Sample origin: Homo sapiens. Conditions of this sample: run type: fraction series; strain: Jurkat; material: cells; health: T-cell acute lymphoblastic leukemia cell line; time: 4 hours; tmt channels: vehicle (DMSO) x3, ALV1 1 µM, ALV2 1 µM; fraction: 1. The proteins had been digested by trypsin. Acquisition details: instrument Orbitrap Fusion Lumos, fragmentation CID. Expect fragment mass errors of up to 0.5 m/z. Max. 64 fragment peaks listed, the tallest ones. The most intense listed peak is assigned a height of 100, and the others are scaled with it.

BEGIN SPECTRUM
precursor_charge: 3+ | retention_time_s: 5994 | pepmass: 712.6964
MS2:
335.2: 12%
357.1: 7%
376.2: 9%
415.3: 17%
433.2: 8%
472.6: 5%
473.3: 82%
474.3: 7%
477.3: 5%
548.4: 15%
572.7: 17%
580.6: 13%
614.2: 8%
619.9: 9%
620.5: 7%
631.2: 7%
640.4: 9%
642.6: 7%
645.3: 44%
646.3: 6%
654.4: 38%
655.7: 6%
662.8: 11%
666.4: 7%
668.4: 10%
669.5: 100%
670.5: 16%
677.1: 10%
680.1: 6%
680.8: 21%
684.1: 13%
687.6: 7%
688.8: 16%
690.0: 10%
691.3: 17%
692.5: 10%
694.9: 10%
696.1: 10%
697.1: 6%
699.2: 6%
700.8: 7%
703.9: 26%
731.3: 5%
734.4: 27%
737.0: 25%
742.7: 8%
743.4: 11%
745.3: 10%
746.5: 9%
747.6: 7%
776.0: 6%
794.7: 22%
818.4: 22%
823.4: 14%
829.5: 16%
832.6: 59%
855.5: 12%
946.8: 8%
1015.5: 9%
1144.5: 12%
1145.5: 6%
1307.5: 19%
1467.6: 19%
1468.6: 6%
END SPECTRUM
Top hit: [TMT6plex]-SC[Carbamidomethyl]PAPLC[Carbamidomethyl]EYC[Carbamidomethyl]PVPK[TMT6plex]
Confidence: 99%
Modifications: a TMT 6/10/11-plex tag on the N-terminus, carbamidomethylation on C2, carbamidomethylation on C7, carbamidomethylation on C10 and a TMT 6/10/11-plex tag on K14 | Elemental formula: C88[13C]8H152N20[15N]2O26S3 | Calculated mass: 2135.0619 Da | Matched intensity: 56% | Bond coverage: 9 of 13 | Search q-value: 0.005 | From protein: Zinc finger CCHC domain-containing protein 7 (ZCCHC7, Q8N3Z6) | Organism: Homo sapiens | Neutral mass: 2135.067 Da | Peptide ends: one end was not made by the enzyme | Order not shown by the fragments: S1-C2, P3-A4, P5-L6, P11-V12
Peak annotations: 335.2 = y4 2+, 376.2 = y1, 415.3 = y5 2+, 473.3 = y2, 474.3 = y2 13C, 477.3 = b2, 572.7 = b8 2+, 645.3 = b4, 646.3 = b4 13C, 654.4 = b9 2+, 669.5 = y4, 670.5 = y4 13C, 734.4 = b10 2+, 823.4 = b12-H2O 2+, 829.5 = y5, 832.6 = b12 2+, 855.5 = b6, 1015.5 = b7, 1144.5 = b8, 1145.5 = b8 13C, 1307.5 = b9, 1467.6 = b10, 1468.6 = b10 13C